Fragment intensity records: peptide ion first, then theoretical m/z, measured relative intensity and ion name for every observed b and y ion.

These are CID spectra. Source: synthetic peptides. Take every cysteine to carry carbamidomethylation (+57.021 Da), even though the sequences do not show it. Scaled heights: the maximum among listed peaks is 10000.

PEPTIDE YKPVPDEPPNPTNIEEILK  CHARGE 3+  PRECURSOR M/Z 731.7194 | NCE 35
260.197	88 <y2+>
292.166	1682 <b2+>
293.173	271 <b5++>
316.187	4 <y5++>
373.281	167 <y3+>
389.218	38 <b3+>
415.208	46 <b7++>
429.750	65 <y7++>
463.735	449 <b8++>
480.274	23 <y8++>
488.287	1345 <b4+>
502.324	270 <y4+>
512.261	294 <b9++>
528.800	3547 <y9++>
569.282	1209 <b10++>
585.340	104 <b5+>
585.822	104 <y10++>
617.809	207 <b11++>
631.366	895 <y5+>
634.348	1042 <y11++>
668.333	1069 <b12++>
682.875	10000 <y12++>
700.366	603 <b6+>
725.354	26 <b13++>
744.450	826 <y6+>
747.396	260 <y13++>
781.896	655 <b14++>
804.909	79 <y14++>
829.409	3650 <b7+>
846.417	694 <b15++>
853.436	8765 <y15++>
858.493	2578 <y7+>
902.970	238 <y16++>
910.939	146 <b16++>
926.462	763 <b8+>
959.541	659 <y8+>
1015.544	192 <y18++>
1024.023	475 <b18++>
1056.594	3730 <y9+>
1137.557	2654 <b10+>
1170.636	310 <y10+>
1234.610	8 <b11+>
1267.689	535 <y11+>
1335.658	25 <b12+>
1364.742	376 <y12+>
1493.785	74 <y13+>
1608.812	11 <y14+>
1705.864	10 <y15+>
1804.933	2 <y16+>

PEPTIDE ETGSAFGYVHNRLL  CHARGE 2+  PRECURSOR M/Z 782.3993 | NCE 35
231.098	24 <b2+>
245.186	23 <y2+>
288.119	207 <b3+>
375.151	96 <b4+>
401.287	866 <y3+>
446.188	378 <b5+>
486.275	357 <y8++>
515.330	4182 <y4+>
525.238	43 <b10++>
559.809	866 <y9++>
582.259	69 <b11++>
593.257	370 <b6+>
595.327	1102 <y10++>
638.844	1095 <y11++>
652.389	10000 <y5+>
660.310	4058 <b12++>
667.354	3376 <y12++>
716.852	7344 <b13++>
717.878	3074 <y13++>
751.457	5142 <y6+>
813.341	364 <b8+>
912.410	592 <b9+>
914.521	2145 <y7+>
971.542	7168 <y8+>
1049.469	2075 <b10+>
1118.611	4080 <y9+>
1163.512	692 <b11+>
1189.648	838 <y10+>
1276.680	126 <y11+>
1319.613	58 <b12+>
1333.701	305 <y12+>
1434.749	8 <y13+>

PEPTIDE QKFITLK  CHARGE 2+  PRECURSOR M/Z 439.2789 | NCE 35
147.113	1671 <y1+>
257.161	151 <b2+>
260.197	919 <y2+>
311.202	94 <y5++>
361.245	4827 <y3+>
366.226	255 <b6++>
375.250	959 <y6++>
404.229	438 <b3+>
474.329	1835 <y4+>
517.313	464 <b4+>
618.361	548 <b5+>
621.397	10000 <y5+>
731.445	1351 <b6+>
749.492	526 <y6+>

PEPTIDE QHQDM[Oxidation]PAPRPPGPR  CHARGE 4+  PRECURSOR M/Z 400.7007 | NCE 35
136.589	4 <y2++>
175.119	49 <y1+>
227.138	19 <y6+++>
255.109	72 <b4++>
259.489	13 <y7+++>
262.153	12 <y5++>
266.125	18 <b2+>
272.172	67 <y2+>
283.168	17 <y8+++>
315.519	1169 <y9+++>
328.626	1901 <b5++>
340.204	31 <y6++>
359.835	55 <b9+++>
364.531	248 <y10+++>
377.153	300 <b6++>
388.730	10000 <y7++>
392.186	869 <b10+++>
394.183	414 <b3+>
412.671	1417 <b7++>
424.248	199 <y8++>
424.536	199 <b11+++>
426.246	2 <y4+>
445.559	144 <y12+++>
461.198	10 <b8++>
472.775	3567 <y9++>
475.895	30 <b13+++>
491.246	146 <y13+++>
509.210	176 <b4+>
523.299	30 <y5+>
539.248	10 <b9++>
546.293	101 <y10++>
603.806	8 <y11++>
636.301	2 <b11++>
656.246	308 <b5+>
736.365	12 <y13++>
753.298	7 <b6+>
776.453	1 <y7+>

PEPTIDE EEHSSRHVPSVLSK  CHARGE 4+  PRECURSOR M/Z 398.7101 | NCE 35
117.576	4 <y2++>
147.113	303 <y1+>
174.118	421 <y3++>
223.652	361 <y4++>
234.145	757 <y2+>
242.095	50 <b4++>
242.777	40 <b6+++>
259.092	69 <b2+>
267.168	30 <y5++>
285.611	54 <b5++>
288.463	31 <b7+++>
289.508	70 <y8+++>
315.695	10000 <y6++>
321.486	229 <b8+++>
347.229	3792 <y3+>
353.837	432 <b9+++>
363.662	116 <b6++>
365.229	510 <y7++>
382.848	403 <b10+++>
415.871	133 <b11+++>
432.191	646 <b7++>
445.249	581 <y12+++>
446.297	1427 <y4+>
453.565	77 <b12+++>
481.726	1775 <b8++>
483.183	497 <b4+>
488.264	220 <y13+++>
511.809	161 <y9++>
530.252	107 <b9++>
533.329	1617 <y5+>
570.215	73 <b5+>
573.768	643 <b10++>
598.841	13 <y11++>
623.302	363 <b11++>
630.382	1405 <y6+>
667.370	37 <y12++>
679.844	70 <b12++>
723.360	10 <b13++>
726.317	5 <b6+>
863.375	43 <b7+>
866.509	2 <y8+>
962.444	8 <b8+>

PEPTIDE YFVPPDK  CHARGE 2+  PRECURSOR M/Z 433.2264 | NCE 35
147.113	47 <y1+>
228.626	9 <y4++>
262.140	10 <y2+>
278.160	106 <y5++>
311.139	6792 <b2+>
351.695	32 <y6++>
359.193	136 <y3+>
410.207	3838 <b3+>
456.245	7129 <y4+>
507.260	53 <b4+>
555.314	10000 <y5+>
604.313	26 <b5+>
702.382	605 <y6+>
719.340	98 <b6+>